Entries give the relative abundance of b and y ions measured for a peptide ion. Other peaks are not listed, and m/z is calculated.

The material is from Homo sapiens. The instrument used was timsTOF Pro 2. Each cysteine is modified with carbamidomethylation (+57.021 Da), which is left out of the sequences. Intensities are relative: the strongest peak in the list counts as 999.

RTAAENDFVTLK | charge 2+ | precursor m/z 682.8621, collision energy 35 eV
258.1561=222 <b2>; 260.1969=151 <y2>; 329.1932=33 <b3>; 361.2445=405 <y3>; 400.2303=95 <b4>;
460.3130=146 <y4>; 529.2729=173 <b5>; 607.3813=221 <y5>; 643.3158=157 <b6>; 758.3428=999 <b7>;
836.4512=177 <y7>; 905.4112=199 <b8>; 965.4938=78 <y8>; 1004.4796=170 <b9>; 1105.5272=124 <b10>;
1107.5681=166 <y10>; 1208.6157=111 <y11>; 1218.6113=91 <b11>

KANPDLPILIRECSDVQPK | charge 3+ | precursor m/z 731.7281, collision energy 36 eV
244.1656=367 <y2>; 314.1823=452 <b3>; 471.2926=310 <y4>; 526.2620=411 <b5>; 616.3086=221 <y10 2+>;
639.3461=142 <b6>; 729.3927=228 <y12 2+>; 777.9191=360 <y13 2+>; 833.3822=310 <y7>; 834.4611=294 <y14 2+>;
849.4828=193 <b8>; 861.9458=281 <b15 2+>; 911.4800=253 <b16 2+>; 940.5009=999 <y16 2+>; 962.4247=262 <y8>;
962.5670=82 <b9>; 975.5093=278 <b17 2+>; 997.5224=496 <y17 2+>; 1033.0410=398 <y18 2+>; 1118.5259=35 <y9>;
1231.6100=76 <y10>

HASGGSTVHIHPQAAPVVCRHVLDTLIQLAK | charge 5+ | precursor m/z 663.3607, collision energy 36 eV
209.1033=535 <b2>; 296.1353=515 <b3>; 331.2340=346 <y3>; 410.1783=299 <b5>; 417.6963=999 <b9 2+>;
459.2926=433 <y4>; 474.2383=334 <b10 2+>; 497.2103=322 <b6>; 542.7678=606 <b11 2+>; 572.3766=732 <y5>;
598.2580=275 <b7>; 655.3234=393 <b13 2+>; 685.4607=381 <y6>; 690.8420=448 <b14 2+>; 697.3264=492 <b8>;
726.3605=472 <b15 2+>; 783.9429=677 <y13 2+>; 786.5084=303 <y7>; 833.4771=385 <y14 2+>; 834.3853=260 <b9>;
883.0113=389 <y15 2+>; 901.5353=350 <y8>; 931.5377=755 <y16 2+>; 947.4694=330 <b10>; 967.0562=283 <y17 2+>;
1014.6194=102 <y9>; 1066.6041=295 <y19 2+>; 1115.1305=102 <y20 2+>

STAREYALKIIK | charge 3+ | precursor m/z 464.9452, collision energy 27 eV
260.1969=717 <y2>; 373.2809=417 <y3>; 501.3759=809 <y4>; 614.4600=607 <y5>; 685.4971=576 <y6>;
708.3311=521 <b6>; 779.3682=693 <b7>; 892.4523=999 <b8>